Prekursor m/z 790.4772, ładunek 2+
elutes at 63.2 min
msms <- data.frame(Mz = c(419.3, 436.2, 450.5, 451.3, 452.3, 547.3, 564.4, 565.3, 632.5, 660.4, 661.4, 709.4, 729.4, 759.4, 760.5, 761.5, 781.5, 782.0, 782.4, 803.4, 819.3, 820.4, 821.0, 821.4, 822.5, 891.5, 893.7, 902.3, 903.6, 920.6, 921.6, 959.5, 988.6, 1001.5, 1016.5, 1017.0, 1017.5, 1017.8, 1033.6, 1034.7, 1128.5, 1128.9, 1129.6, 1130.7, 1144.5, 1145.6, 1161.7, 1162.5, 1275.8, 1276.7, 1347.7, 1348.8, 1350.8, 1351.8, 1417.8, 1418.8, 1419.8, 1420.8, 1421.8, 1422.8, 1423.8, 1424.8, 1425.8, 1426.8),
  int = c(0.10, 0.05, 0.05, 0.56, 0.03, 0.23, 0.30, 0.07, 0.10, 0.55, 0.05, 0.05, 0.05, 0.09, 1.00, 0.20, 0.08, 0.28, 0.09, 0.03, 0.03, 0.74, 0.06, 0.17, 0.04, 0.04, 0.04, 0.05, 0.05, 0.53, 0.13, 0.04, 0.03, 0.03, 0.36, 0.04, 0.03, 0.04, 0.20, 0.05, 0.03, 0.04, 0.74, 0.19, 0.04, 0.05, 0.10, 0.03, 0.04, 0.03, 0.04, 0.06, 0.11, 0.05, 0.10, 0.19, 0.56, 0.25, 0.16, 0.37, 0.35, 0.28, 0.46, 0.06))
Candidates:
1. (+304.21)-NQLC(+57.02)PVIK(+304.21) (confident, 99%)
Mods: a TMTpro tag on the N-terminus, carbamidomethylation on C4 and a TMTpro tag on K8 | Monoisotopic mass: 1578.9413 Da | Share of listed intensity explained: 59% | Backbone bonds with an ion: 6 of 7 | Order not fixed by the main ion series: P5-V6
Peaks accounted for: b1+ 419.3 | y1+ 451.3 | y1+ isotope 452.3 | b2+ 547.3 | y2+ 564.4 | y2+ isotope 565.3 | a3+ 632.5 | b3+ 660.4 | b3+ isotope 661.4 | y4+ 760.5 | y4+ isotope 761.5 | parent-H2O++ 781.5 | parent-NH3++ 782.4 | b4-NH3+ 803.4 | b4+ 820.4 | y5+ 920.6 | y5+ isotope 921.6 | a6+ 988.6 | b6+ 1016.5 | y6+ 1033.6 | y6+ isotope 1034.7 | b7+ 1129.6 | b7+ isotope 1130.7 | y7+ 1161.7 | y7+ isotope 1162.5

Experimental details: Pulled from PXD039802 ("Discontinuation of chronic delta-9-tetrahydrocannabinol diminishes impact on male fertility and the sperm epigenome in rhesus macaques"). Species sampled: Macaca mulatta. Sample details: run type: fraction series; material: seminal fluid; mixed conditions: pre-THC, moderate THC, heavy THC and post-discontinuation samples plus pooled reference. Enzyme used for proteolysis: trypsin. Acquired on Orbitrap Fusion. MS2 resolution: low (0.5 m/z tolerance).